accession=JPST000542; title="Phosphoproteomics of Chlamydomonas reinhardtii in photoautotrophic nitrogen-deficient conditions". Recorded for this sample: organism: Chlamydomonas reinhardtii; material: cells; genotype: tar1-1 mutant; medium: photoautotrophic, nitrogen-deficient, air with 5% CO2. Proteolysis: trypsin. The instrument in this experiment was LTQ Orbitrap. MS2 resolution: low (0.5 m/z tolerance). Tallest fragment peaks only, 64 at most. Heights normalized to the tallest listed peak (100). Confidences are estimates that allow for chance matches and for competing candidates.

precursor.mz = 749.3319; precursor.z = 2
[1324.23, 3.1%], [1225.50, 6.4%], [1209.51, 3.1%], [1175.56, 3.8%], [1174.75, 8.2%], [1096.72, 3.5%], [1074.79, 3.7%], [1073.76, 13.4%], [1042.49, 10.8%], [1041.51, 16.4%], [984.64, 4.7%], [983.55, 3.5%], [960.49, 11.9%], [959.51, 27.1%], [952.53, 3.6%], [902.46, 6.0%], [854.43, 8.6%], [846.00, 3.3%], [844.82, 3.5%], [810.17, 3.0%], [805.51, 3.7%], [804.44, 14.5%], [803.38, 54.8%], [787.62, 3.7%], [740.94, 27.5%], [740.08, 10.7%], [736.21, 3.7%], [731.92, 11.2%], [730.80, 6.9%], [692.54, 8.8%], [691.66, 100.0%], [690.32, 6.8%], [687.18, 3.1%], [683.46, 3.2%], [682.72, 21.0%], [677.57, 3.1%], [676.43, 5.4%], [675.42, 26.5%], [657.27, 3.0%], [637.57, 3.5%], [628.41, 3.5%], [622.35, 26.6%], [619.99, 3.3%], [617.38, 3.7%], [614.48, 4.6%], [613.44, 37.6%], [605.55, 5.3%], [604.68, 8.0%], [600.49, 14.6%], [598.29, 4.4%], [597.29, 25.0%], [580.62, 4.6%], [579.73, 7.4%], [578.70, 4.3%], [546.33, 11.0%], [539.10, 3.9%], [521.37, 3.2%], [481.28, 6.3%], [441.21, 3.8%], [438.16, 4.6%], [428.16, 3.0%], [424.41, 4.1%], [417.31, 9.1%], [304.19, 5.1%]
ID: VGS[Phospho]TNGVQEELER, 0.80; or VGST[Phospho]NGVQEELER, 0.20
The doubt is over which residue is modified.
Peak identities under the best match: 304.19 = y2; 417.31 = y3; 441.21 = b5-H3PO4; 521.37 = b5-H2O; 539.10 = b5; 546.33 = y4; 597.29 = b7-H3PO4; 598.29 = b7-H3PO4 isotope; 613.44 = b12-H3PO4^2; 622.35 = y11-H3PO4^2; 675.42 = y5; 676.43 = y5 isotope; 803.38 = y6; 804.44 = y6 isotope; 854.43 = b9-H3PO4; 902.46 = y7; 952.53 = b9; 959.51 = y8; 960.49 = y8 isotope; 983.55 = b10-H3PO4; 1073.76 = y9; 1074.79 = y9 isotope; 1096.72 = b11-H3PO4; 1174.75 = y10; 1175.56 = y10 isotope; 1225.50 = b12-H3PO4